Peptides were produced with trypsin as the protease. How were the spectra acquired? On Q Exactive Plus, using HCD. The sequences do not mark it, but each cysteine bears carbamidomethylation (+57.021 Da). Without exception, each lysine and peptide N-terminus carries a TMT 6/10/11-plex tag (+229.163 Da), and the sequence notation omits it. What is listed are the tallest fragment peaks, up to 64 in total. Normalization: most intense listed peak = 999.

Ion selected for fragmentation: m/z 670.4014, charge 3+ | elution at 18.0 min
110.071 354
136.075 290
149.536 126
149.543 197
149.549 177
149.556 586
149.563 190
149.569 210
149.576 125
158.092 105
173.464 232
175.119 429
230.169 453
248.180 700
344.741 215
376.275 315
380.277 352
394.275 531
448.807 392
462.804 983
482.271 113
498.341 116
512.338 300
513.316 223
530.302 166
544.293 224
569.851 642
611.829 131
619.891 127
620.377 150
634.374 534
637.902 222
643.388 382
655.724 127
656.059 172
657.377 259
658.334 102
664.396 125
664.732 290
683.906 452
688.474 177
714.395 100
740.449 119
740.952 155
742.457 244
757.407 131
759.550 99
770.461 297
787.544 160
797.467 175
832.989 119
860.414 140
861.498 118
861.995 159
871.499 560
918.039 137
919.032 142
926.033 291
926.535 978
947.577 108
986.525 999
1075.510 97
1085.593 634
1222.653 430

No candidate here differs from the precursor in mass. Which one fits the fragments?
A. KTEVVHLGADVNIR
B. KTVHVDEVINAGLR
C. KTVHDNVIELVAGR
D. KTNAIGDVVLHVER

Answer: B
Totals of matched b and y ions: 5 for A, 23 for B, 10 for C and 4 for D.

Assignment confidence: high, 99%
Marked peaks: 175.119 -> y1, 530.302 -> y5, 643.388 -> y6, 742.457 -> y7, 871.499 -> y8, 986.525 -> y9, 1085.593 -> y10, 1222.653 -> y11, 611.829 -> y11++, 688.474 -> b2, 344.741 -> b2++, 787.544 -> b3, 394.275 -> b3++, 462.804 -> b4++, 512.338 -> b5++, 569.851 -> b6++, 634.374 -> b7++, 683.906 -> b8++, 740.449 -> b9++, 797.467 -> b10++, 832.989 -> b11++, 861.498 -> b12++, 918.039 -> b13++, 158.092 -> y1-NH3, 759.550 -> a3, 664.396 -> p-H2O+++, 110.071 -> imm. H, 230.169 -> intact tag, 664.732 -> p-H2O+++ isotope, 740.952 -> b9++ isotope, 861.995 -> b12++ isotope
Likely co-fragmented peptide: GQEILYSQTQNDNLR, charge 3, m/z 670.01; its peaks: 544.293 -> b3, 657.377 -> b4, 770.461 -> b5, 1075.510 -> y9